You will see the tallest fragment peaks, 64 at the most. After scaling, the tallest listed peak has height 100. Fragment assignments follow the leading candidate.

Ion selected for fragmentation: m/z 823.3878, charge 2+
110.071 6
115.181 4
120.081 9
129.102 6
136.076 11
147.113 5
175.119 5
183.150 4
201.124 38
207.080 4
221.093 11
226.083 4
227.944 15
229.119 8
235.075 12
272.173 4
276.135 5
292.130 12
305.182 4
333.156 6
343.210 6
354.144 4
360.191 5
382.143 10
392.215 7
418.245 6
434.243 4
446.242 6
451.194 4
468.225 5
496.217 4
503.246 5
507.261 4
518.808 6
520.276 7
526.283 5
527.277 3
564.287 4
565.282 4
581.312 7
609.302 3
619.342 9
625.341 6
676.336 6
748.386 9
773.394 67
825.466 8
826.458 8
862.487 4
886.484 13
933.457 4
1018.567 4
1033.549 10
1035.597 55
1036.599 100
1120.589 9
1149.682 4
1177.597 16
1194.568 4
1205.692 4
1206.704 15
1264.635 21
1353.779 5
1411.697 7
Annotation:
175.119 y1 +R
272.173 y2 +P
343.210 y3 +A
676.336 y6 +GFE
773.394 y7 +P
886.484 y8 +L
1033.549 y9 +F
1120.589 y10 +S
1177.597 y11 +G
1264.635 y12 +S
1411.697 y13 +F
235.075 b2 +M[+15.9949]S
382.143 b3 +F
207.080 a2
120.081 imm. F
Best match: M[+15.9949]SFSGSFLPGFEAPR
How sure: almost certain
Modifications: oxidation on M1 | Theoretical neutral mass: 1644.7606 Da | Precursor error: +0.3 ppm | Backbone bonds with an ion: 11 of 14 | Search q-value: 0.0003
Another precursor seems to contribute: YGAFGLPITVVHVDR, 2+, precursor 822.45. Ions: b2 221.093, b3 292.130, b5 496.217, b6 609.302, y5 625.341, y9 1035.597

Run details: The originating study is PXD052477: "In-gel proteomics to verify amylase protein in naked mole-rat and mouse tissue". The study covers Mus musculus and Heterocephalus glaber. The sample: extract: in-gel tryptic digest. Digestion: trypsin. Spectra from Orbitrap Exploris 480, fragmentation method HCD.